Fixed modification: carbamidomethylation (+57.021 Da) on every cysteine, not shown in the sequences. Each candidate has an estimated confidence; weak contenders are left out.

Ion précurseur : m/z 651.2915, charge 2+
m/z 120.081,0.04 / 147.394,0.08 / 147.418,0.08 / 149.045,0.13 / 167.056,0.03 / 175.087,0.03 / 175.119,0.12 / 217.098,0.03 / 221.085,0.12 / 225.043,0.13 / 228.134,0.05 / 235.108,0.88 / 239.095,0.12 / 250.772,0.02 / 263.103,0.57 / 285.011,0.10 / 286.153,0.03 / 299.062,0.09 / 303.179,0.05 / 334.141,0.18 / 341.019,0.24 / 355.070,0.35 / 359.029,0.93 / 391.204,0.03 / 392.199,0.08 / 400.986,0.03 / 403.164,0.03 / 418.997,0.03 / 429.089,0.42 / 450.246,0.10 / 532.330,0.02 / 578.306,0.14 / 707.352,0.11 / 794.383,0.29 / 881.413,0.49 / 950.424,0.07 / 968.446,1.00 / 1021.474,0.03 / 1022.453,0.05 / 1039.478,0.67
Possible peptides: {"DFASSSEQFQR": "firm"}
PTMs: none; Formula: C55H80N16O21; Error: +0.0 ppm; Source protein: Structural maintenance of chromosomes protein (LOC113492451, A0A7E5VBM4); Organism: Trichoplusia ni; Precursor neutral mass: 1300.568 Da; Order not shown by the fragments: D1-F2
Peak assignments:
120.081,imm. F
175.119,y1
235.108,a2
263.103,b2
286.153,y2-NH3
303.179,y2
334.141,b3
403.164,b4-H2O
450.246,y3
578.306,y4
707.352,y5
794.383,y6
881.413,y7
968.446,y8
1021.474,y9-H2O
1022.453,y9-NH3
1039.478,y9

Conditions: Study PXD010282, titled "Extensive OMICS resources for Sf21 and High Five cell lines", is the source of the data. The study's record names Spodoptera frugiperda and Trichoplusia ni. Sample details: strain: High Five; material: cells; extract: tryptic peptides, high pH reversed-phase prefractionated; method: MaxQuant Andromeda peak list, HCD FTMS. The proteins underwent trypsin digestion. The peak lists were processed by MaxQuant, which moves fragments of known charge to their 1+ m/z.